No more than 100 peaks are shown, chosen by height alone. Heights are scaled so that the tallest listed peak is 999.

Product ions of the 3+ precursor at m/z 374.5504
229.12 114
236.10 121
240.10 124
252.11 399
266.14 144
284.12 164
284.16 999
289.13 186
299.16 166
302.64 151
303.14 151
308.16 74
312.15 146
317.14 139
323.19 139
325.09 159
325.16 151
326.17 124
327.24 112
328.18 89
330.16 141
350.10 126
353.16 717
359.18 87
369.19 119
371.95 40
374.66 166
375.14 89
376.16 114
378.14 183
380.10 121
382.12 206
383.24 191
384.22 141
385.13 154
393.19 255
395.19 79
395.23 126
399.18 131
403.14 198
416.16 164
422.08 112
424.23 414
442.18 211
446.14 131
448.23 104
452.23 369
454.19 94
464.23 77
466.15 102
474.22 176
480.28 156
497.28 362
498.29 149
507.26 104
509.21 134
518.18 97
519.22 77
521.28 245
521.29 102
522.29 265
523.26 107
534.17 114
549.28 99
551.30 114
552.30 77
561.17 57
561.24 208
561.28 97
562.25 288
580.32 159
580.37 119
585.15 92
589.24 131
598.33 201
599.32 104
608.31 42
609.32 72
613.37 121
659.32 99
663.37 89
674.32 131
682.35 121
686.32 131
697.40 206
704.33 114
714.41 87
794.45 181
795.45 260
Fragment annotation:
m/z 383.24: y3
m/z 497.28: y5
m/z 598.33: y6
m/z 697.40: y7
m/z 794.45: y8
m/z 328.18: b3
m/z 580.32: y6-H2O
m/z 498.29: y5 isotope
Hits:
1. VEVPVTGGHVK (confidence 0.90)
Modifications: none
Monoisotopic mass: 1120.6241 Da
Precursor mass error: +4.7 ppm
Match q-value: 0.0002
Protein: Lysine--tRNA ligase (lysS, B8GXH3)
Protein positions: 251-261
Stretches of unproven order: V1-V3, H9-K11

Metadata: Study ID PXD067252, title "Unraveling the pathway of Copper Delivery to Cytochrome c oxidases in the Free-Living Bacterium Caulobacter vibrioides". The origin of the sample is Caulobacter vibrioides NA1000. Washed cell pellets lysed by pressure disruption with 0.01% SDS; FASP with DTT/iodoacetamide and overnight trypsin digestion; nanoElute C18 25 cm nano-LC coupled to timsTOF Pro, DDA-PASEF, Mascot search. Recorded for this sample: strain: NA1000; material: whole cells. Enzymatic digestion was performed using trypsin. Acquisition instrument: timsTOF Pro.